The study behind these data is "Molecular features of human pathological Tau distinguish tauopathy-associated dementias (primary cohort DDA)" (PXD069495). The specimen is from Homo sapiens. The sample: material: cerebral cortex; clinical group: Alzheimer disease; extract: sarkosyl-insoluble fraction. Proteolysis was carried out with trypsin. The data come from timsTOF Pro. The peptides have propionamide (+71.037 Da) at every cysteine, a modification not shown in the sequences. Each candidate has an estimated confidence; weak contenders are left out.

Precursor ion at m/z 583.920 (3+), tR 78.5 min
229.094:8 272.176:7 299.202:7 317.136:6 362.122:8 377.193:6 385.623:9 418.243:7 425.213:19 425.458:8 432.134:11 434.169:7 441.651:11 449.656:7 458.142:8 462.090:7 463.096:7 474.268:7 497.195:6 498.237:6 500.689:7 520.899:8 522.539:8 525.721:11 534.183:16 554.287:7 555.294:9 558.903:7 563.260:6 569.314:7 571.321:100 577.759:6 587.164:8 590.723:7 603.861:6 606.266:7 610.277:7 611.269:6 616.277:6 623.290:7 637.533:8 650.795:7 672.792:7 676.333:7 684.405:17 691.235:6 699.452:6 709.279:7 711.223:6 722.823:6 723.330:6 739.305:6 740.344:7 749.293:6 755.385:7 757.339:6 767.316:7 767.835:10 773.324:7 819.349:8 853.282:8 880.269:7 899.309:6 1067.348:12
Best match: NSSYFVEWIPNNVK + an iron(III) ion in place of three protons (+52.911 Da) (site open)
Confidence: weak
Fragment ions: 474.27 y4, 571.32 y5, 684.41 y6, 880.27 b7, 554.29 y5-NH3, 722.82 y11-NH3²⁺, 434.17 b4-H2O, 425.21 PNNV internal, 723.33 y11-NH3²⁺ 13C